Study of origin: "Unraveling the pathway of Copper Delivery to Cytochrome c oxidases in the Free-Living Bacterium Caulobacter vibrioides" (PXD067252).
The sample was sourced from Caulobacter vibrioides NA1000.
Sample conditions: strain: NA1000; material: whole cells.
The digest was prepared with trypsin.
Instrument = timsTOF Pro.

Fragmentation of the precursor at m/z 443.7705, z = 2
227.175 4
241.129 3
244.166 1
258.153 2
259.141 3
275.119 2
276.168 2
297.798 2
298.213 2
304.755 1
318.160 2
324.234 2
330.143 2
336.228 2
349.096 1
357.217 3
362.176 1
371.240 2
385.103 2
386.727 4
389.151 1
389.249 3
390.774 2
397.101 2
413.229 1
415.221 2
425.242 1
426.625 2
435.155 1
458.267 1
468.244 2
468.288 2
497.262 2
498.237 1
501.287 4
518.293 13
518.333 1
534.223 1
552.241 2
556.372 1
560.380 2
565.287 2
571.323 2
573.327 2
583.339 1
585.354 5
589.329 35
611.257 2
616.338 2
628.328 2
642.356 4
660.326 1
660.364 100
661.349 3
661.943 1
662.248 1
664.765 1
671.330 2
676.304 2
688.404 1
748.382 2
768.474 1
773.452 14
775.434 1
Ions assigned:
276.17  y2
389.25  y3
518.29  y4
589.33  y5
660.36  y6
773.45  y7
227.18  b2
298.21  b3
258.15  y2-H2O
259.14  y2-NH3
371.24  y3-H2O
571.32  y5-H2O
642.36  y6-H2O
415.22  int AEIT
Leading candidate: LLAAEITR
ID confidence: almost certain
Modifications: none
Chemical formula: C39H71N11O12
Precursor error: -2.2 ppm
Matched intensity: 67%
Bonds covered: 6 of 7
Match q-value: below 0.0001
Precursor neutral mass: 885.526 Da